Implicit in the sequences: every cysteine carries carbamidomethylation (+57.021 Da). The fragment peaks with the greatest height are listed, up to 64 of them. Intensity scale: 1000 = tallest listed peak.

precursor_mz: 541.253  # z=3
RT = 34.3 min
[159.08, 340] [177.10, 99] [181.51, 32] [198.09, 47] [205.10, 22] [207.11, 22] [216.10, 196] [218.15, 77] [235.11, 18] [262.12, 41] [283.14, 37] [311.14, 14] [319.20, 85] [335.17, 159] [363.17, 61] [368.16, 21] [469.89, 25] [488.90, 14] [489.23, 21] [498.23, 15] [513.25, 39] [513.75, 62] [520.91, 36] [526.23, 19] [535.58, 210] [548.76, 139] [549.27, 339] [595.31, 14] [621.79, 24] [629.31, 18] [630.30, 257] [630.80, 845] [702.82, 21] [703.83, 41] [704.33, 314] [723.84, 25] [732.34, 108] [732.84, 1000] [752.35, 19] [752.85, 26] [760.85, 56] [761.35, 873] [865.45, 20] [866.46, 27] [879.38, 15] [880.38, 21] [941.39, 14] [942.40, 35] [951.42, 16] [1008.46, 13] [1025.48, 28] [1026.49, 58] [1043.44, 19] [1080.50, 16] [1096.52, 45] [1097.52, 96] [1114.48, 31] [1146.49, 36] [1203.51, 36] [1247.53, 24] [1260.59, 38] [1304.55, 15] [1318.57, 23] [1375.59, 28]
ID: TGGFYACNRFETAK
Match confidence: 99%
Calculated mass: 1620.7355 Da
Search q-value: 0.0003
From protein: RBR-type E3 ubiquitin transferase (CHLRE_16g682350v5, A0A2K3CUZ4)
Taxon: Chlamydomonas reinhardtii
Observed mass: 1620.737 Da
Explained peaks:
- b2, 159.08
- b3-H2O, 198.09
- b3, 216.10
- y2, 218.15
- internal-GGF, 262.12
- y3, 319.20
- a4, 335.17
- b4, 363.17
- internal-GFY, 368.16
- a5, 498.23
- y8^2, 513.25
- b5, 526.23
- y9^2, 548.76
- y5, 595.31
- y10^2, 630.30
- y11^2, 703.83
- y12^2, 732.34
- y13^2, 760.85
- y7, 865.45
- y8-NH3, 1008.46
- y8, 1025.48
- y9, 1096.52

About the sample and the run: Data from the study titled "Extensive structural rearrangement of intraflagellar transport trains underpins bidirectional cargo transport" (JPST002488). The sample comes from Chlamydomonas reinhardtii. Sample conditions: strain: CC-4422 (dhc1b-3, mt+); genotype: dhc1b-3 temperature-sensitive dynein-2 heavy chain mutant; material: cilia; treatment: 34 °C for 10 hours, in situ DSSO cross-linking; medium: Tris-acetate-phosphate (TAP); extract: DSSO cross-linked peptides, size exclusion chromatography fraction; fraction: SEC B12. Digestion enzyme: trypsin. The instrument was Orbitrap Eclipse.